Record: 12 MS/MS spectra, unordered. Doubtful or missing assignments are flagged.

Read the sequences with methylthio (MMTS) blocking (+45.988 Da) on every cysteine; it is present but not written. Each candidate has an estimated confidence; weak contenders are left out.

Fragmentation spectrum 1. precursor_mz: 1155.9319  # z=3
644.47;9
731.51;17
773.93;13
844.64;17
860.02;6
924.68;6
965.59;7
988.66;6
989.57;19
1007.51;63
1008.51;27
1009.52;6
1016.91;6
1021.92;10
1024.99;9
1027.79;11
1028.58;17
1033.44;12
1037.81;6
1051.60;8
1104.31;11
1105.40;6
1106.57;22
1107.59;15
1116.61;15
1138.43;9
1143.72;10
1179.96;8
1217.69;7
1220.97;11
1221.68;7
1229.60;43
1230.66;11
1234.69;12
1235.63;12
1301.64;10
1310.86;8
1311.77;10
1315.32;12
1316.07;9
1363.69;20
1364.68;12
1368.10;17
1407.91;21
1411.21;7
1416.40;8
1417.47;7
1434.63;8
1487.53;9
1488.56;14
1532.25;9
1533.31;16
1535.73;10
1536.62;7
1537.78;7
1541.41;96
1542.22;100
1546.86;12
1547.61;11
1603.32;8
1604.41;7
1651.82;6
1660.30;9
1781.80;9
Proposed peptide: LGGGVPGLGQGPSHSDAPVMDTAEQVYISSLALLK picked at isotope +1 (prob. 90%)
Chemical formula: C152H246N40O50S
Monoisotopic mass: 3463.7657 Da
Residues whose order the peaks leave open: L1-V5, P6-L8, G9-Q10, G11-S15, P18-V19, M20-D21, Y27-I28, S30-A32
Peak labels: 1541.41 y30++ | 1007.51 y9 | 1229.60 b26++ | 1008.51 y9 isotope | 1106.57 y10 | 1407.91 y27++ | 1363.69 y12 | 989.57 y18++ or y9-H2O | 731.51 y7 | 1368.10 b28++ | 1107.59 y10 isotope | 1364.68 y12 isotope | 1315.32 y25++ | 1234.69 y11 | 1546.86 b32++ | 1235.63 y11 isotope | 1535.73 y14 | 1301.64 b15 | 644.47 y6 | 1781.80 y16 | 1487.53 b17 | 1532.25 y30-H2O++ | 1024.99 y19++ | 1660.30 b34++ | 1051.60 b23++ | 1603.32 b33++ | 1434.63 y13 | 1179.96 b25++ | 1536.62 y14 isotope | 1411.21 b29++ | 965.59 b21++ | 1217.69 y11-NH3

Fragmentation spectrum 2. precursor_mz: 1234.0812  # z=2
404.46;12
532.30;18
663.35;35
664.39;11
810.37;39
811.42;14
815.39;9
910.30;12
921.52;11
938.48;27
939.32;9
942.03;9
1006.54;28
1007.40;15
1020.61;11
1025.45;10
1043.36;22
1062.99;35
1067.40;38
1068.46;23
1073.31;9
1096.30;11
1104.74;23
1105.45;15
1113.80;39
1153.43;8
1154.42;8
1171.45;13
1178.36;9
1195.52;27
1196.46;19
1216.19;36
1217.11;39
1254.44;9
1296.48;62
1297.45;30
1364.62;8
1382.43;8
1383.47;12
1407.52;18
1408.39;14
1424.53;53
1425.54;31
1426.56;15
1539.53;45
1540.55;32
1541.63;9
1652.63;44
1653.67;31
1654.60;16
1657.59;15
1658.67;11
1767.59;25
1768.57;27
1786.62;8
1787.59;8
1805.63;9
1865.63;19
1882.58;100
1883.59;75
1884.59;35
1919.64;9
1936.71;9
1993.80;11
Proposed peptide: IQTIEN(+0.98)DLDQTQEQFMQVSAK (prob. 95%)
Chemical formula: C104H167N27O40S
Monoisotopic mass: 2466.1584 Da
Error: -4.3 ppm
Residues whose order the peaks leave open: I1-Q2, Q17-K21
Peak labels: 1882.58 y16 | 1883.59 y16 isotope | 1296.48 y11 | 1424.53 y12 | 1539.53 y13 | 1652.63 y14 | 1113.80 y19++ | 810.37 y7 | 1067.40 y9 | 663.35 y6 | 1062.99 y18++ | 1540.55 y13 isotope | 1425.54 y12 isotope | 1653.67 y14 isotope | 1297.45 y11 isotope | 1006.54 y17++ | 1768.57 y15 isotope | 938.48 y8 | 1195.52 y10 | 1767.59 y15 | 1068.46 y9 isotope | 1043.36 b9 | 1196.46 y10 isotope | 1865.63 y16-NH3 | 532.30 y5 | 1407.52 y12-NH3 | 1657.59 b14 | 811.42 y7 isotope | 1408.39 y12-NH3 isotope | 1171.45 b10 | 910.30 b8-H2O | 1383.47 b12-NH3 | 1658.67 b14 isotope | 1993.80 y17-H2O | 664.39 y6 isotope | 1025.45 b9-H2O | 815.39 b7 | 1178.36 y10-NH3 | 1254.44 b11-H2O | 939.32 y8 isotope | 942.03 y16++ | 1153.43 b10-H2O | 1786.62 b15-H2O | 1382.43 b12-H2O

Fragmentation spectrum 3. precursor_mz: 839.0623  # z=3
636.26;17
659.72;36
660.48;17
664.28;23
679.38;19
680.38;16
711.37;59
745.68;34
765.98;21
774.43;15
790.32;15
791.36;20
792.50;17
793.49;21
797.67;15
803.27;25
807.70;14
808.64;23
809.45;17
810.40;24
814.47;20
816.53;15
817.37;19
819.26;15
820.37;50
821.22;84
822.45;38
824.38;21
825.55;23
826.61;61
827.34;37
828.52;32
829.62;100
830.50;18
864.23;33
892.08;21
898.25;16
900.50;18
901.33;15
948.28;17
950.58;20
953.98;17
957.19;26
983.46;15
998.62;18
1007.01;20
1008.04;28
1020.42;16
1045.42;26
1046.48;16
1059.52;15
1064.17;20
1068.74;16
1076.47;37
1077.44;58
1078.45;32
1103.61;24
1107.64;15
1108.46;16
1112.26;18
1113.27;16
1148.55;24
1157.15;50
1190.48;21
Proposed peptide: SIVSDVLCGYNGTIFAYGQTSSGK picked at isotope +2 (prob. 75%); else SIVSDVLCGYN(+0.98)GTIFAYGQTSSGK picked at isotope +1 (prob. 10%)
The 1 Da shift has two readings: isotope or deamidation.
Peak labels for the leading candidate: 1157.15 y22++ | 827.34 y8 | 1045.42 y10 | 957.19 y18++ | 664.28 y7 | 808.64 b15++ | 1064.17 y20++ | 900.50 y17++ | 1112.26 b21++ | 953.98 b18++ | 898.25 y9 | 1046.48 y10 isotope | 1068.74 b20++ | 1107.64 y21++ | 797.67 y15++

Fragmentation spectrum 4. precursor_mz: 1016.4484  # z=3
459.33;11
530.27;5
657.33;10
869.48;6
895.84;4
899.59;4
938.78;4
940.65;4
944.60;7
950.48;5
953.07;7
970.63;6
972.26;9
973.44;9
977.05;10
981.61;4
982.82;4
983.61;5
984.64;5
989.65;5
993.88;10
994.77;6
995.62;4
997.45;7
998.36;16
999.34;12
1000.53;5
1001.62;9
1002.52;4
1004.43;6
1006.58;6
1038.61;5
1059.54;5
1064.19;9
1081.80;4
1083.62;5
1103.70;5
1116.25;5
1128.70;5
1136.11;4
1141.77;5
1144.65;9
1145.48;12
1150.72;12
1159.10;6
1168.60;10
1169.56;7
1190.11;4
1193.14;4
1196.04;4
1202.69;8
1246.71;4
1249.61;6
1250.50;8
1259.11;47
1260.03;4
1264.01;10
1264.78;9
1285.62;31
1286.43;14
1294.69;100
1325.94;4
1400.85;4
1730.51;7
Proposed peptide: AVGSDAENDKETVNNSLDN(+0.98)DTVDLAPDEV (prob. 15%); else AVGSDAENDKETVNNSLDNDTVDLAPDEV picked at isotope +1 (prob. 15%); else AVGSDAENDKETVNN(+0.98)SLDNDTVDLAPDEV (prob. 10%); else AVGSDAENDKETVN(+0.98)NSLDNDTVDLAPDEV (prob. 10%)
Peak labels for the leading candidate: 1294.69 b25++ | 1259.11 b24++ | 1285.62 y12-H2O | 1286.43 y12-H2O isotope | 1145.48 b22++ | 459.33 y4 | 530.27 y5

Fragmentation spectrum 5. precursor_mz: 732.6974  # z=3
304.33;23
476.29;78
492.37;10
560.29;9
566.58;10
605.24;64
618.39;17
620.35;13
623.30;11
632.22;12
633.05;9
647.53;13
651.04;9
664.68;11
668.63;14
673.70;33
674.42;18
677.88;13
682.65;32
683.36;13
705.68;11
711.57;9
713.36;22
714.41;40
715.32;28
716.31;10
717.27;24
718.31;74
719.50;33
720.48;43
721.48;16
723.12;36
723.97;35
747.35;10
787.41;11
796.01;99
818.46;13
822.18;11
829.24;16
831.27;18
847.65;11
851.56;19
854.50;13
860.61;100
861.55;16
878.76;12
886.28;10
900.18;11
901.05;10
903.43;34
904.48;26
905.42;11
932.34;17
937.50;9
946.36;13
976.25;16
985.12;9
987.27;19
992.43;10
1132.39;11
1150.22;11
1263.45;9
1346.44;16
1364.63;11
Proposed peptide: ILNEEETGTYLTLIEGDER picked at isotope +1 (prob. 99%)
Chemical formula: C94H151N23O37
Monoisotopic mass: 2194.0641 Da
Residues whose order the peaks leave open: N3-T7, Y10-L11, G16-D17, E18-R19
Peak labels: 860.61 b15++ | 796.01 b14++ | 476.29 y4 | 718.31 y6 | 605.24 y5 | 673.70 b12-H2O++ | 719.50 y6 isotope | 682.65 b12++ | 304.33 y2 | 851.56 b15-H2O++ | 987.27 b9 | 831.27 y7 | 932.34 y8 | 829.24 b7 | 946.36 b17++ | 632.22 b11++ | 623.30 b11-H2O++ | 1364.63 b12 | 886.28 b8 | 1263.45 b11 | 985.12 y17++ | 937.50 b17-H2O++

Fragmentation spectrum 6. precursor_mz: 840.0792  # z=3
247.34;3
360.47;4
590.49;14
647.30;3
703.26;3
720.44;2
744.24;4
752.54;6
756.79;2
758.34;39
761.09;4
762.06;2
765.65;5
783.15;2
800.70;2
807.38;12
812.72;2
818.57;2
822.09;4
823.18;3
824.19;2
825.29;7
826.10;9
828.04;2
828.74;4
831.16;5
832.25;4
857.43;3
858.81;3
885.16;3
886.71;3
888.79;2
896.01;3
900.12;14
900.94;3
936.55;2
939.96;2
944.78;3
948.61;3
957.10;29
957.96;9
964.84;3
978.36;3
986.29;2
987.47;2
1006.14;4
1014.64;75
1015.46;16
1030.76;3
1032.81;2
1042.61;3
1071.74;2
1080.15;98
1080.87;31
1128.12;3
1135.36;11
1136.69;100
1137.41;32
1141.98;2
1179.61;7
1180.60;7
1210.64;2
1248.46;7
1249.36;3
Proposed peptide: VFIMDNCEDLIPEYLNFIKGV (prob. 99%)
Chemical formula: C115H176N24O33S3
Monoisotopic mass: 2517.1994 Da
Error: +6.5 ppm
Cleavage: one end was not made by the enzyme
Residues whose order the peaks leave open: V1-F2, C7-E8, D9-I11, P12-V21
Peak labels: 1136.69 y19++ | 1080.15 y18++ | 1014.64 y17++ | 957.10 y16++ | 900.12 y15++ | 590.49 y10++ | 1179.61 y10 | 761.09 y13++ | 247.34 b2 | 720.44 b6 | 936.55 y8-NH3

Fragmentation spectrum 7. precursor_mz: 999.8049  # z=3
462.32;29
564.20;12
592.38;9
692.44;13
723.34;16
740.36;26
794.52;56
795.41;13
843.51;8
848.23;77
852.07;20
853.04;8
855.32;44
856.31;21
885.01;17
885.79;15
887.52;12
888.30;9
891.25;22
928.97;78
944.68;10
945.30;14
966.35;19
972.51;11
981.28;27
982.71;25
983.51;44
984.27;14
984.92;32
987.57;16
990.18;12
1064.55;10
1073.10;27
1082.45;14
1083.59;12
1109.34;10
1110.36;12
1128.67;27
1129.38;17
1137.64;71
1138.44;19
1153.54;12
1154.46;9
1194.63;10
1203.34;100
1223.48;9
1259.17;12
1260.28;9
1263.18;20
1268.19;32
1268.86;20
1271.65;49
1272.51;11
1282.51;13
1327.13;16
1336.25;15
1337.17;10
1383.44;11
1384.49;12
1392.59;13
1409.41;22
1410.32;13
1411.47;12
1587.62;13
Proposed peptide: VLIEHMEEQNADGFTEAVKDYDSISR picked at isotope +1 (prob. 99%)
Chemical formula: C128H198N34O47S
Monoisotopic mass: 2995.3869 Da
Residues whose order the peaks leave open: V1-L2, G13-F14, Y21-D22, S23-R26
Peak labels: 1203.34 y21++ | 928.97 y24+++ | 848.23 y22+++ | 1137.64 y20++ | 794.52 y14++ | 1271.65 y22++ | 983.51 y8 | 855.32 y7 | 1268.19 b22++ | 462.32 y4 | 1073.10 y19++ | 981.28 b8 | 740.36 y6 | 891.25 y23+++ | 1409.41 b12 | 856.31 y7 isotope | 852.07 y15++ | 966.35 y8-NH3 or y25+++ | 723.34 b6 | 1336.25 y23++ | 1082.45 y9 | 1587.62 y14 | 1410.32 b12 isotope | 1392.59 y24++ or b12-NH3 | 692.44 y12++ | 1282.51 y11 | 1259.17 b22-H2O++ | 887.52 y16++ | 1153.54 y10 | 1109.34 b9 | 944.68 y17++ | 1154.46 y10 isotope | 592.38 b5 | 1223.48 b10

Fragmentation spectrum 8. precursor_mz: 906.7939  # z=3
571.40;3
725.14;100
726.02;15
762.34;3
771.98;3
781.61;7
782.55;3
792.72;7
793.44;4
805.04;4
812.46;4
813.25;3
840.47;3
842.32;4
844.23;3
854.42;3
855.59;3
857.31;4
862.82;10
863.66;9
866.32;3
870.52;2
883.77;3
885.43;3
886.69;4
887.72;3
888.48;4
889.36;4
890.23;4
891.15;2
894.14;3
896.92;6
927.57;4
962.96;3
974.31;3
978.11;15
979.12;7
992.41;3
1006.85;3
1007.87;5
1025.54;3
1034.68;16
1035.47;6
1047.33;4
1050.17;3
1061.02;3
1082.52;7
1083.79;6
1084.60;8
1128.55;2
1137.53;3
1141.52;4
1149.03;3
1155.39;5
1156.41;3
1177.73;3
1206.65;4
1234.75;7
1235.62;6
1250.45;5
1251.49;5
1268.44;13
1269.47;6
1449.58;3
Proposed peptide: FTDGEVLTEYIPPLPDQIYGGVHR picked at isotope +2 (prob. 90%)
Chemical formula: C125H186N30O38
Monoisotopic mass: 2715.3544 Da
Residues whose order the peaks leave open: F1-T2, D3-V6, P12-L14, P15-R24
Peak labels: 725.14 y13++ | 1034.68 y18++ | 978.11 y17++ | 1268.44 b11 | 862.82 y15++ | 1234.75 y22++ | 1269.47 b11 isotope | 1155.39 b10 | 1141.52 y10 | 927.57 y16++ | 762.34 b7 | 1156.41 b10 isotope | 992.41 b9

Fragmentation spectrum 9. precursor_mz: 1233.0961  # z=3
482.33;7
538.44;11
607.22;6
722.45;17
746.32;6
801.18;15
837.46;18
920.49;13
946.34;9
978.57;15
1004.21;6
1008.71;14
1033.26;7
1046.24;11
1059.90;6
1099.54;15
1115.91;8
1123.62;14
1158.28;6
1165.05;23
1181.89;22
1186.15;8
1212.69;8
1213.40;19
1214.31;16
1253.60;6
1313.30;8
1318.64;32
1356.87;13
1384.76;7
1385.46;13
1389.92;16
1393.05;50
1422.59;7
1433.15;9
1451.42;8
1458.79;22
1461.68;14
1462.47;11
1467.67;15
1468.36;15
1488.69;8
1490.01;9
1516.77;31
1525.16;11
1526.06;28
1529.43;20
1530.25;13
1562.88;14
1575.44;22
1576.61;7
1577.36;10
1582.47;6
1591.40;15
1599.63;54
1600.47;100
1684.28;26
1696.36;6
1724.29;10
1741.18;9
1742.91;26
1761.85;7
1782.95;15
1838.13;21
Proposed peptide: VN(+0.98)DGICDCCDGTDEYATHANCVNNCDALGYAAR (prob. 65%); else VNDGICDCCDGTDEYATHANCVNNCDALGYAAR picked at isotope +1 (prob. 25%)
The 1 Da shift has two readings: isotope or deamidation.
Peak labels for the leading candidate: 1600.47 b29-H2O++ | 1599.63 y28++ | 1393.05 y25++ | 1318.64 y24++ | 1575.44 y14 | 1181.89 y21++ | 1213.40 y11 | 1214.31 y11 isotope | 978.57 y18++ | 1467.67 y26++ | 1099.54 y10 | 1461.68 y13 | 1123.62 y30+++ | 1356.87 b24++ | 1525.16 y27++ | 1724.29 b15-H2O | 1488.69 b26++ | 1422.59 b25-H2O++ | 482.33 b5-H2O | 1576.61 y14 isotope | 1761.85 b32++ | 607.22 y11++ | 1059.90 y19++ | 746.32 b7-H2O

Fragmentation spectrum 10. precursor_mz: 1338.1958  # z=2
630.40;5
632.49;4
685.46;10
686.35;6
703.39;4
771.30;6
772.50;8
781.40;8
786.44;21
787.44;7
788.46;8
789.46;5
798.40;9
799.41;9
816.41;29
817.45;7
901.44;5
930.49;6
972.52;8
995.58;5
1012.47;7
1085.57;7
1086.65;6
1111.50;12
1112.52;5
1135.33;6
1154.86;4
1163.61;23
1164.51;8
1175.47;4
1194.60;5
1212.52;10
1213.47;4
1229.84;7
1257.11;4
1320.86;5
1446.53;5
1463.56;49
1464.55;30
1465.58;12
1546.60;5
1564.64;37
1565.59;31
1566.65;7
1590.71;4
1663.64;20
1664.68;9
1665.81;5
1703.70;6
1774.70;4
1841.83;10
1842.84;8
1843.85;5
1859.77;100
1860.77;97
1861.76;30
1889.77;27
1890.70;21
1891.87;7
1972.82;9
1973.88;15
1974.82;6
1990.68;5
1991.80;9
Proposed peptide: YWGPQALPVVTPSGHLADTPEVAAAK (prob. 99%)
Chemical formula: C123H187N31O36
Monoisotopic mass: 2674.3755 Da
Error: +0.6 ppm
Cleavage: one end was not made by the enzyme
Residues whose order the peaks leave open: Y1-W2, G3-A6, P8-V9, P12-H15, P20-K26
Peak labels: 1859.77 y19 | 1860.77 y19 isotope | 1463.56 y15 | 1564.64 y16 | 1565.59 y16 isotope | 1464.55 y15 isotope | 816.41 b7 | 1889.77 b18 | 1163.61 y24++ | 1890.70 b18 isotope | 786.44 y8 | 1663.64 y17 | 1973.88 b19-NH3 | 1111.50 b10 | 685.46 y7 | 1841.83 y19-H2O | 1212.52 b11 | 798.40 b7-H2O | 1972.82 y20 or b19-H2O | 1664.68 y17 isotope | 972.52 y10 | 788.46 a7 | 817.45 b7 isotope | 1012.47 b9 | 1085.57 y11 | 787.44 y8 isotope | 1703.70 b16 | 1974.82 b19-NH3 isotope | 686.35 y7 isotope | 930.49 y19++ | 1446.53 y15-NH3 | 1990.68 b19 | 1194.60 b11-H2O | 1112.52 b10 isotope | 901.44 y9 | 1546.60 y16-H2O | 1774.70 b17 | 1590.71 b15 | 703.39 b6 | 1213.47 b11 isotope

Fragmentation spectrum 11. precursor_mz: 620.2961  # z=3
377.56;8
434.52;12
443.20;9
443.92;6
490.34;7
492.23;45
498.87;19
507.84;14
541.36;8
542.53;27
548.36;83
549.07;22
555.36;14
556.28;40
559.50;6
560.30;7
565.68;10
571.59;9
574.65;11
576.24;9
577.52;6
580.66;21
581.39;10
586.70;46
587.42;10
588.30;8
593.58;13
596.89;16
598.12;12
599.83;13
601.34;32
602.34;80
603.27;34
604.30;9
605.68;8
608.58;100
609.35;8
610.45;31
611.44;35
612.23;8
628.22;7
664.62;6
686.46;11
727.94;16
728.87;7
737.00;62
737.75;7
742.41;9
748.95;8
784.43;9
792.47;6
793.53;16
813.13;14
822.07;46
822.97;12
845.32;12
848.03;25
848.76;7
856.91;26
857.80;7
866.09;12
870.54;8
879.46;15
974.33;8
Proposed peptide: TN(+0.98)GITKNDEEKNHTEK (prob. 98%)
Chemical formula: C75H123N23O32
Monoisotopic mass: 1857.8704 Da
Error: -2.1 ppm
Residues whose order the peaks leave open: K6-D8, E10-K11, N12-T14
Peak labels: 548.36 y14+++ | 737.00 y12++ | 586.70 y15+++ | 822.07 y14++ | 856.91 b15++ | 848.03 b15-H2O++ | 793.53 y13++ | 879.46 y15++ | 507.84 y8++ | 845.32 b8 | 686.46 y11++ | 870.54 y15-H2O++ | 974.33 b9 | 628.22 y5 | 792.47 b14++

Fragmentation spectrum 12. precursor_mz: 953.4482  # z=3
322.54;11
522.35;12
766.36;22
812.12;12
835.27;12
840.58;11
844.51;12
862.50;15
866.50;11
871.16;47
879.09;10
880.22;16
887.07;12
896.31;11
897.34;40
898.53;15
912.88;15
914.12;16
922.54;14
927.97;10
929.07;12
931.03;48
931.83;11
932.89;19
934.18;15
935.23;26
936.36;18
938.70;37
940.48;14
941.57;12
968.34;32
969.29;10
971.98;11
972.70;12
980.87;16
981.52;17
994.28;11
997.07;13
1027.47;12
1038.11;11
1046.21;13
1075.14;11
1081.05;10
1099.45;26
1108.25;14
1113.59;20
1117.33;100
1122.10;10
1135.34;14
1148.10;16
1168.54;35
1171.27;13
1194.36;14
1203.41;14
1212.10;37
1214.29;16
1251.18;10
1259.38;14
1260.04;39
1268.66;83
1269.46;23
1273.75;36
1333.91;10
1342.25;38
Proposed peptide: GFAYIEFTDKESVVTAMAMDESLFR picked at isotope +1 (prob. 90%)
Chemical formula: C128H193N29O41S2
Monoisotopic mass: 2856.3350 Da
Residues whose order the peaks leave open: F2-T15, D20-E21
Peak labels: 1268.66 b23++ | 871.16 b16-H2O++ | 897.34 y7 | 1342.25 b24++ | 1212.10 b22++ | 1168.54 b21++ | 968.34 y8 | 1099.45 y9 | 766.36 y6 | 980.87 b18++ | 880.22 b16++ or y7-NH3 | 898.53 y7 isotope | 934.18 y24+++ | 522.35 y4 | 844.51 b15++ | 971.98 b18-H2O++ | 969.29 y8 isotope

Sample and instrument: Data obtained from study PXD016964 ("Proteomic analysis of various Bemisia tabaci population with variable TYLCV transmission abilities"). The sample derives from Bemisia tabaci. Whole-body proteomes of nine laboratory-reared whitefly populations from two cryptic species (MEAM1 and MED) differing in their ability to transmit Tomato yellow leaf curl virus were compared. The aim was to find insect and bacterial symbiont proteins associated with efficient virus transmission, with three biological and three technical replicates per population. Peptides were produced with trypsin as the protease. Measured on LTQ Orbitrap Velos. Fragments were measured at unit resolution, so match them within 0.5 m/z.